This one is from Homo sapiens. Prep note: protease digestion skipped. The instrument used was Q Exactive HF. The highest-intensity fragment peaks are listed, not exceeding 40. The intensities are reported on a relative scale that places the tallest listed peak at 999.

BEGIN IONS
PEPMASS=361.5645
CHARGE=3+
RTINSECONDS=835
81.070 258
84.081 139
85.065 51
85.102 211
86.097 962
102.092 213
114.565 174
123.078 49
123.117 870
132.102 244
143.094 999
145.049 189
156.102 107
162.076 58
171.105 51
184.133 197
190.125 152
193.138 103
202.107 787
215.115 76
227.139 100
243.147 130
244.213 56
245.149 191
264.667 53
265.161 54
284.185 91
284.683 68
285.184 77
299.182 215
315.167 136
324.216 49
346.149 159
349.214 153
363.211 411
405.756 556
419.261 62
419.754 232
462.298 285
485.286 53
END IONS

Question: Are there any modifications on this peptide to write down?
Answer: Nope.

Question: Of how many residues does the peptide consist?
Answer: Length: 9 residues.

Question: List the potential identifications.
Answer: GRNLRQLLL, 98%

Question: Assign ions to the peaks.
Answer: 86.097 is imm. L/I | 363.211 is b6 2+ | 132.102 is y1 | 419.754 is b7 2+ | 299.182 is b5 2+

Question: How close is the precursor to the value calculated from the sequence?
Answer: A theoretical m/z of 361.5646 puts the error at -0.3 ppm.

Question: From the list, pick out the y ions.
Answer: y1.